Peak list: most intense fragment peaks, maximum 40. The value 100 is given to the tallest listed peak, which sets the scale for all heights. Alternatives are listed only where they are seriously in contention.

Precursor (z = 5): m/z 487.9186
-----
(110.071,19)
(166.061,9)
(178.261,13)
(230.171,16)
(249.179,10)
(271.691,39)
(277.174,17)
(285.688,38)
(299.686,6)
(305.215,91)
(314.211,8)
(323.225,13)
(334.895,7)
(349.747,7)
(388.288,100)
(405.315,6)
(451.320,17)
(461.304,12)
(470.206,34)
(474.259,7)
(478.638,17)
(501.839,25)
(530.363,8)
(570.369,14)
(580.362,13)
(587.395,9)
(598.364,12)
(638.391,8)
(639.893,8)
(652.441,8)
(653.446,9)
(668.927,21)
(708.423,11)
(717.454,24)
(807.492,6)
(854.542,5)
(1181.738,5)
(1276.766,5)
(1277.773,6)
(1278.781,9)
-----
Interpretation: K[+304.2071]HK[+304.2071]PPK[+304.2071]VQEK[+304.2071]
Estimated probability: 0.90
Other possibilities: [+304.2071]-KHK[+304.2071]PPK[+304.2071]VQEK[+304.2071] - 0.10
Positional isomers that this scan does not fully resolve.
Modified residues: a TMTpro tag on K1, a TMTpro tag on K3, a TMTpro tag on K6 and a TMTpro tag on K10; Mass error: +1.5 ppm; Matched intensity: 48%; Backbone bonds with an ion: 7 of 9; Protein: Alpha-actinin-2 (Actn2, Q9JI91); Species: Mus musculus; Observed mass: 2434.557 Da; Order not shown by the fragments: K1-H2, P5-K6
Fragment ions (best match):
-----
(110.071,19) (immonium H)
(166.061,9) (none)
(178.261,13) (none)
(230.171,16) (none)
(249.179,10) (none)
(271.691,39) (none)
(277.174,17) (b2-NH3^2)
(285.688,38) (b2^2)
(299.686,6) (none)
(305.215,91) (whole tag)
(314.211,8) (none)
(323.225,13) (none)
(334.895,7) (b3^3)
(349.747,7) (none)
(388.288,100) (none)
(405.315,6) (a1)
(451.320,17) (y1)
(461.304,12) (none)
(470.206,34) (none)
(474.259,7) (none)
(478.638,17) (y7^3)
(501.839,25) (b3^2)
(530.363,8) (none)
(570.369,14) (b2)
(580.362,13) (y2)
(587.395,9) (none)
(598.364,12) (none)
(638.391,8) (none)
(639.893,8) (none)
(652.441,8) (none)
(653.446,9) (none)
(668.927,21) (y6^2)
(708.423,11) (y3)
(717.454,24) (y7^2)
(807.492,6) (y4)
(854.542,5) (internal-PPK[+304.2071]VQ)
(1181.738,5) (none)
(1276.766,5) (none)
(1277.773,6) (none)
(1278.781,9) (none)
-----

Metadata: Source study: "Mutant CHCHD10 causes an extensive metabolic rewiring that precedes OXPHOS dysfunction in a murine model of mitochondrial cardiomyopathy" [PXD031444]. Biological source: Mus musculus. Recorded for this sample: material: heart. Proteolysis: trypsin. MS/MS on Orbitrap Fusion Lumos, fragmentation by HCD.